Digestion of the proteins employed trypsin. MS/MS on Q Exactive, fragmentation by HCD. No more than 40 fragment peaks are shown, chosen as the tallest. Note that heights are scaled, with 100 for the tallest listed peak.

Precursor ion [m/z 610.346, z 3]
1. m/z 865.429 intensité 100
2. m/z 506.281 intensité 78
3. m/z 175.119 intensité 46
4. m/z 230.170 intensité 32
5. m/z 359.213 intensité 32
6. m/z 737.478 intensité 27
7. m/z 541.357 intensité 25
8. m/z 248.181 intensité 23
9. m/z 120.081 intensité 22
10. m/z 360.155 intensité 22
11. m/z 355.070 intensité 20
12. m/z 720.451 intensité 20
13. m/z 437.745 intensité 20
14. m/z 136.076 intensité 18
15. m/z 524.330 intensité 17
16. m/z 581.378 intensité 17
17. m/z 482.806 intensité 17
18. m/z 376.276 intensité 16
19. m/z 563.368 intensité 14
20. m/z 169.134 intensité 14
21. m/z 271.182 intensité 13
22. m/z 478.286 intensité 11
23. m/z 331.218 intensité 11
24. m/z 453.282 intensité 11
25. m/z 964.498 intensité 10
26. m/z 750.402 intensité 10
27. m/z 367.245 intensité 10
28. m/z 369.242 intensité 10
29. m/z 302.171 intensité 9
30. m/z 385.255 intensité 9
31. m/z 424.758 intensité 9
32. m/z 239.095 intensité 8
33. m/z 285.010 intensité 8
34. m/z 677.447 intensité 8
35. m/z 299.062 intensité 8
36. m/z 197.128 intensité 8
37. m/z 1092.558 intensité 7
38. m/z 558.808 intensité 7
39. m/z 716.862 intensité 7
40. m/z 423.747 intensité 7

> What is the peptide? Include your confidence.
(tmt)-EFPFDVQPVPLRR
Reliability: very high

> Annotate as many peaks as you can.
865.429: b5 | 506.281: b2 | 175.119: y1 | 230.170: intact tag | 359.213: b1 | 737.478: y6 | 541.357: y4 | 120.081: imm F | 360.155: int. PFD | 720.451: y6-NH3 | 524.330: y4-NH3 | 482.806: y8^2 | 563.368: int. PVPLR | 169.134: int. PV-CO | 271.182: y4^2 | 478.286: a2 | 331.218: y2 | 964.498: b6 | 750.402: b4 | 367.245: int. PLR | 369.242: y6^2 | 424.758: y7-NH3^2 | 197.128: int. PV | 1092.558: b7